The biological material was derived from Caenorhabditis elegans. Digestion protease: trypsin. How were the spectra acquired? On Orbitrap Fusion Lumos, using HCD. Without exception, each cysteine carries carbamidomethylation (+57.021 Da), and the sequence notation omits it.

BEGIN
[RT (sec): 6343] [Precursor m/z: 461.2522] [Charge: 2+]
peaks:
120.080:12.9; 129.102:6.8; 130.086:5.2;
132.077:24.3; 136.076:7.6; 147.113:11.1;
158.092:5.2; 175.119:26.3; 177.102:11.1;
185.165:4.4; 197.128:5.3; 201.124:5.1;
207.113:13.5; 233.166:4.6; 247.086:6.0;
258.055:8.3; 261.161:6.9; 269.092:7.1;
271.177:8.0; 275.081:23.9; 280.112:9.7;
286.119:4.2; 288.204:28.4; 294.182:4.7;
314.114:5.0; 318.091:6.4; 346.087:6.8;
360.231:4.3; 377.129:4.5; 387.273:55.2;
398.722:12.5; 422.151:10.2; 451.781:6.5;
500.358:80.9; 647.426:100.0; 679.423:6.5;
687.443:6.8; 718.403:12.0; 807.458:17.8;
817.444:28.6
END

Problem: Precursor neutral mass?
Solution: 920.490 Da, the result of (m/z minus 1.00728) times 2.

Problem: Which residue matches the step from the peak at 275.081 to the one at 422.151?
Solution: Spacing 147.070 -> phenylalanine (F), residue mass 147.068.

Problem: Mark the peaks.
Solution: 120.080 [Imm-F], 158.092 [y_1-NH3], 175.119 [y_1], 233.166 [internal FL-CO], 247.086 [a_2], 258.055 [b_2-NH3], 261.161 [internal FL], 271.177 [y_2-NH3], 275.081 [b_2], 288.204 [y_2], 360.231 [internal FLV], 387.273 [y_3], 422.151 [b_3], 500.358 [y_4], 647.426 [y_5], 807.458 [y_6]

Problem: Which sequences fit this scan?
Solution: NCFLVLR
Reliability: near certain, 99%
Alternative assignments: none found

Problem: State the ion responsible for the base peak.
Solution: Ion y_5 is the peak at m/z 647.426: the last 5 residues (FLVLR), charge 1+.